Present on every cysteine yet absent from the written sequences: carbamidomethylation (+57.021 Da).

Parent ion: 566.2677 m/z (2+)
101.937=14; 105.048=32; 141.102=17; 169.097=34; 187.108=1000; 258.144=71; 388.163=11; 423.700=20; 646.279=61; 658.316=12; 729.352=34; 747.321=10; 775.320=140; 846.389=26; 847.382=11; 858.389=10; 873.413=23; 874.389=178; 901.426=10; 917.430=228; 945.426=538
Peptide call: SESRADEVAPA
Assignment confidence: 90%
Mods: none
Elemental formula: C45H74N14O20
Theoretical neutral mass: 1130.5204 Da
Mass error: +0.4 ppm
Bond coverage: 4 of 10
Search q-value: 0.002
Source protein: ATP-citrate synthase (ACLY, P53396)
Protein positions: 457-467
Taxon: Homo sapiens
Observed mass: 1130.521 Da
Termini: one end was not made by the enzyme
Residues whose order the peaks leave open: S1-D6, P10-A11
Annotation:
101.937=14 ?; 105.048=32 ?; 141.102=17 ?; 169.097=34 y2-H2O; 187.108=1000 y2; 258.144=71 y3; 388.163=11 b7^2; 423.700=20 ?; 646.279=61 b6; 658.316=12 ?; 729.352=34 ?; 747.321=10 a7; 775.320=140 b7; 846.389=26 a8; 847.382=11 ?; 858.389=10 ?; 873.413=23 ?; 874.389=178 b8; 901.426=10 ?; 917.430=228 a9; 945.426=538 b9

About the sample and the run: Species sampled: Homo sapiens. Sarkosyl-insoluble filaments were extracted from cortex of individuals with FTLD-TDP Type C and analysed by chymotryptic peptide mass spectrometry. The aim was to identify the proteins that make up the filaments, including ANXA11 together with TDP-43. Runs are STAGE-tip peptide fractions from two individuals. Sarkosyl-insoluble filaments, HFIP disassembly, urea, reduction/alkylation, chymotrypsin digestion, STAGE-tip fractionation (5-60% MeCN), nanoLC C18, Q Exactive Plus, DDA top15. Proteins were digested with chymotrypsin. Instrument used: Q Exactive Plus. Fragmentation used: HCD.